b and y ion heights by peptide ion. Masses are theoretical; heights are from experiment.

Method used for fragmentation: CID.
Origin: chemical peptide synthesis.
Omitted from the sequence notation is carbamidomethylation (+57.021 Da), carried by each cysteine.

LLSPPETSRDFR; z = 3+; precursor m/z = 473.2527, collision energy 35
175.119	1	y1
219.111	1	y3++
227.175	15	b2
297.161	1	y4++
314.207	3	b3
322.187	5	y2
391.201	1	y6++
411.260	1	b4
437.214	1	y3
455.723	1	y7++
491.272	1	b9++
504.249	2	y8++
508.313	1	b5
548.785	2	b10++
552.775	13	y9++
593.315	1	y4
596.291	100	y10++
637.356	1	b6
652.833	3	y11++
680.347	1	y5
781.395	1	y6

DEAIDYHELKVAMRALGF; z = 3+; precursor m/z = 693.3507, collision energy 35
223.108	1	y2
245.077	13	b2
282.169	1	y5++
316.114	14	b3
336.192	1	y3
383.207	1	y7++
407.229	1	y4
429.198	3	b4
432.742	1	y8++
496.789	4	y9++
544.225	3	b5
553.331	11	y10++
563.330	4	y5
607.788	3	b10++
657.322	11	b11++
686.382	1	y12++
692.841	1	b12++
694.370	1	y6
707.288	1	b6
758.361	2	b13++
765.408	16	y7
767.914	16	y13++
825.427	100	y14++
836.412	3	b14++
844.347	3	b7
864.476	15	y8
871.930	1	b15++
881.969	65	y15++
917.488	93	y16++
928.472	9	b16++
956.983	8	b17++
973.390	6	b8
982.009	1	y17++
992.571	3	y9
1086.474	5	b9
1105.655	2	y10
1214.569	1	b10
1234.698	1	y11
1313.637	1	b11
1371.757	1	y12
1384.674	1	b12

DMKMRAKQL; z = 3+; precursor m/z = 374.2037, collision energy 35
132.102	4	y1
188.088	1	b3++
194.631	1	y3++
230.150	1	y4++
247.075	3	b2
260.160	2	y2
308.200	6	y5++
331.659	6	b5++
367.178	1	b6++
373.721	1	y6++
388.255	1	y3
431.225	13	b7++
437.768	100	y7++
459.293	1	y4
495.255	16	b8++
503.288	7	y8++
506.210	1	b4
615.394	2	y5
662.311	1	b5
733.348	1	b6
746.434	2	y6
861.443	1	b7
874.529	1	y7

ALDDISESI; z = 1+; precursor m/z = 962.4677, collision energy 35
300.155	5	b3
348.177	1	y3
415.182	26	b4
435.209	4	y4
528.266	53	b5
548.293	6	y5
615.298	27	b6
663.320	4	y6
744.341	82	b7
778.346	9	y7
831.373	100	b8
891.431	1	y8

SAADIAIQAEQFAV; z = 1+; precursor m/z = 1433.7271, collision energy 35
458.225	1	b5
529.262	2	b6
642.346	9	b7
664.330	2	y6
770.404	7	b8
792.389	9	y7
841.441	10	b9
905.473	5	y8
970.484	16	b10
976.510	4	y9
1089.594	2	y10
1098.543	27	b11
1204.621	1	y11
1245.611	100	b12
1275.658	2	y12
1316.648	73	b13

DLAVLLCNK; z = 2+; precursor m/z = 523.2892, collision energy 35
147.113	1	y1
229.118	30	b2
261.156	17	y2
267.639	1	y4++
300.155	54	b3
324.181	1	y5++
373.715	3	y6++
399.224	76	b4
409.234	20	y7++
421.186	41	y3
465.776	2	y8++
512.308	52	b5
534.270	48	y4
625.392	49	b6
647.354	100	y5
746.423	46	y6
785.423	13	b7
817.460	42	y7
899.466	7	b8
930.544	1	y8

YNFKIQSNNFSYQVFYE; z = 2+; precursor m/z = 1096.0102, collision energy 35
311.124	10	y2
425.182	11	b3
458.192	27	y3
498.251	1	b8++
553.277	12	b4
555.272	3	b9++
557.261	22	y4
628.807	2	b10++
666.361	39	b5
672.323	3	b11++
685.319	29	y5
794.420	71	b6
817.884	11	b13++
848.383	17	y6
867.418	53	b14++
881.452	18	b7
883.923	9	y14++
935.415	28	y7
940.952	59	b15++
957.457	24	y15++
995.495	20	b8
1014.479	47	y16++
1022.484	100	b16++
1082.483	12	y8
1109.537	12	b9
1196.526	16	y9
1256.606	56	b10
1310.569	16	y10
1343.638	32	b11
1397.601	42	y11
1506.701	42	b12
1525.659	25	y12
1634.760	43	b13
1638.743	13	y13
1733.828	77	b14
1766.838	6	y14
1880.897	9	b15
1913.907	1	y15

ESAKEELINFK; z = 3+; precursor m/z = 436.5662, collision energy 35
147.113	4	y1
204.616	3	y3++
217.082	1	b2
261.158	47	y4++
273.132	1	b5++
288.119	1	b3
294.181	8	y2
317.700	29	y5++
382.221	2	y6++
394.195	3	b7++
416.214	4	b4
450.737	1	b8++
507.759	1	b9++
510.790	8	y8++
521.308	100	y4
545.257	4	b5
546.308	9	y9++
581.293	3	b10++
589.824	4	y10++
634.392	21	y5
674.299	3	b6
763.435	1	y6
787.383	1	b7
892.477	1	y7
900.467	1	b8
1014.510	1	b9

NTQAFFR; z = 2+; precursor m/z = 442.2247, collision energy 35
175.119	7	y1
216.098	33	b2
322.187	17	y2
334.679	6	y5++
344.156	11	b3
385.203	27	y6++
415.194	23	b4
469.256	30	y3
540.293	66	y4
562.262	7	b5
668.352	100	y5
709.330	7	b6
769.399	1	y6

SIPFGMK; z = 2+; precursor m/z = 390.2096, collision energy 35
147.113	12	y1
201.123	35	b2
241.625	1	y4++
278.153	1	y2
290.152	21	y5++
298.176	1	b3
335.175	1	y3
445.245	1	b4
482.243	1	y4
502.266	3	b5
579.296	100	y5
633.307	22	b6
692.380	1	y6

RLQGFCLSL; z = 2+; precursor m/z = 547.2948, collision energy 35
219.134	23	y2
228.140	1	b4++
270.192	3	b2
301.674	1	b5++
332.218	5	y3
381.689	2	b6++
398.251	10	b3
438.231	13	b7++
455.272	2	b4
481.747	100	b8++
492.249	24	y4
602.341	31	b5
639.317	1	y5
696.339	5	y6
762.372	15	b6
824.397	3	y7
875.456	48	b7
962.488	11	b8

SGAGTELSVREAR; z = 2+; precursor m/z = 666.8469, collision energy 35
216.098	1	b3
246.156	49	y2
273.119	1	b4
359.204	2	y6++
374.167	2	b5
375.199	7	y3
415.746	23	y7++
480.267	2	y8++
503.210	4	b6
530.791	3	y9++
531.300	5	y4
559.302	7	y10++
579.791	1	b12++
594.820	8	y11++
616.294	3	b7
623.331	7	y12++
630.368	6	y5
703.326	1	b8
717.400	4	y6
802.394	1	b9
830.484	8	y7
958.495	9	b10
959.527	6	y8
1060.575	10	y9
1087.538	100	b11
1117.596	1	y10
1158.575	20	b12
1188.633	1	y11

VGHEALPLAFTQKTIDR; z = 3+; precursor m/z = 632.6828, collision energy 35
202.119	3	y3++
212.103	1	b4++
290.146	1	y2
294.156	3	b3
304.164	1	b6++
352.690	1	b7++
403.230	1	y3
423.199	1	b4
431.243	1	y7++
444.751	1	b9++
494.236	1	b5
504.278	2	y4
518.285	1	b10++
540.296	1	y9++
607.320	2	b6
632.838	1	b12++
645.364	4	y11++
701.906	2	y12++
704.373	1	b7
737.425	6	y13++
747.409	1	b14++
760.431	1	y6
801.946	100	y14++
817.457	1	b8
861.465	5	b16++
861.479	5	y7
870.476	1	y15++
888.494	1	b9
898.986	1	y16++
1008.547	1	y8
1035.562	1	b10
1079.584	1	y9
1136.610	1	b11
1192.668	1	y10
1264.668	1	b12
1289.721	1	y11